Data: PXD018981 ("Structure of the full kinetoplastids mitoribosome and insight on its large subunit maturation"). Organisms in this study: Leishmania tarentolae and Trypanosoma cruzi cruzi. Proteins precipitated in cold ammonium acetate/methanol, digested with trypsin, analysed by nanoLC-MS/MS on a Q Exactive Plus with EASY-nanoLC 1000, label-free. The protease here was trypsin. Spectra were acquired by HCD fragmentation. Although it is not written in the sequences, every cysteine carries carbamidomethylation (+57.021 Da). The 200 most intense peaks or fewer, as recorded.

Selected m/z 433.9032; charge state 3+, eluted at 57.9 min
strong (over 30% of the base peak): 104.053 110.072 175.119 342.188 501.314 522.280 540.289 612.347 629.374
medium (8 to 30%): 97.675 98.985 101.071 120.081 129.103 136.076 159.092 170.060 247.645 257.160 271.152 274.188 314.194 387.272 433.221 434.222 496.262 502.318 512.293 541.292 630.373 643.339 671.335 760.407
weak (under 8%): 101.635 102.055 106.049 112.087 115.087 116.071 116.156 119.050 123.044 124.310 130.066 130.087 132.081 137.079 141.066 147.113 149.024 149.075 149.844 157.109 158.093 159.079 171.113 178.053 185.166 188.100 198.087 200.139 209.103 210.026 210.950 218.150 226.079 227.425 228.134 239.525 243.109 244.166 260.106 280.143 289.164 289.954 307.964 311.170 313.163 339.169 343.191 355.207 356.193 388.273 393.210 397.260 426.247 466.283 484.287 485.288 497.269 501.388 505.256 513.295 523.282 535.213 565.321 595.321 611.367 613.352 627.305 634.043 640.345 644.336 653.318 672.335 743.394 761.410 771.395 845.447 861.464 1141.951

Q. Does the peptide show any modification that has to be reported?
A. Modifications to report: none.

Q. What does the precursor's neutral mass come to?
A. First m/z − 1.00728, then × 3: 1298.688 Da.

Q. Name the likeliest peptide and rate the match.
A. {"RNAPTMQNLVR": 0.99}

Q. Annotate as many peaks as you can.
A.
101.071 imm(Q)
104.053 imm(M)
112.087 imm(R-NH3)
157.109 y1-H2O
158.093 y1-NH3
175.119 y1
200.139 int(NL-CO)
228.134 int(NL)
243.109 int(QN)
257.160 y2-NH3
260.106 int(MQ)
271.152 b2
274.188 y2
314.194 a3
342.188 b3
343.191 b3 13C
356.193 int(QNL)
387.272 y3
388.273 y3 13C
484.287 y4-NH3
485.288 y4-NH3 13C
501.314 y4
502.318 y4 13C
512.293 a5
513.295 a5 13C
522.280 b5-H2O
523.282 b5-H2O 13C
540.289 b5
541.292 b5 13C
612.347 y5-NH3
613.352 y5-NH3 13C
629.374 y5
630.373 y5 13C
643.339 a6
653.318 b6-H2O
671.335 b6
672.335 b6 13C
743.394 y6-NH3
760.407 y6
761.410 y6 13C
861.464 y7

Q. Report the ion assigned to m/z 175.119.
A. What appears at m/z 175.119 is y1, namely the last residue (R), charge 1+.

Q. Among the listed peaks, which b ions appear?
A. b2, b3, b5 and b6.